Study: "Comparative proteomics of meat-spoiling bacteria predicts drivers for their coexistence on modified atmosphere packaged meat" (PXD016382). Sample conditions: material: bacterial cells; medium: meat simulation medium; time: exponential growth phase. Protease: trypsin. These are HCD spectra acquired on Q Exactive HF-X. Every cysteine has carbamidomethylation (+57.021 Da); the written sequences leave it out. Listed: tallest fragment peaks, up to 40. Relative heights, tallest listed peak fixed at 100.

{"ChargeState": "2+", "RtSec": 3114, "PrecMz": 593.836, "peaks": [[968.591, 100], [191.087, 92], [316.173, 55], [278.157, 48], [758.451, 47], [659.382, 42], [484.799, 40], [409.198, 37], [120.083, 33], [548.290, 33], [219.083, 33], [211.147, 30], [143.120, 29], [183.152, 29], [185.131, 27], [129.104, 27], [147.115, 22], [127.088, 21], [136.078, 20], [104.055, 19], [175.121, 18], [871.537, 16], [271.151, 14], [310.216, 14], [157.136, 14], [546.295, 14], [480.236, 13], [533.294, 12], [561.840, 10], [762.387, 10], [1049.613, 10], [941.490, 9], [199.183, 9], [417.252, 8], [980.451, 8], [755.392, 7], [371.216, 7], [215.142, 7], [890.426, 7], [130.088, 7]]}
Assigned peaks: {"175.121": "y1", "417.252": "y3", "546.295": "y4", "659.382": "y5", "758.451": "y6", "871.537": "y7", "968.591": "y8", "484.799": "y8²⁺", "219.083": "b2", "371.216": "y6-NH3²⁺", "191.087": "a2", "561.840": "precursor-CH4SO²⁺", "183.152": "int. PL-CO", "211.147": "int. PL", "310.216": "int. PLV", "104.055": "immonium M"}
Likeliest peptide: M[Oxidation]APLVLELER
ID confidence: 99%
Formula: C52H91N13O16S; Observed mass: 1185.657 Da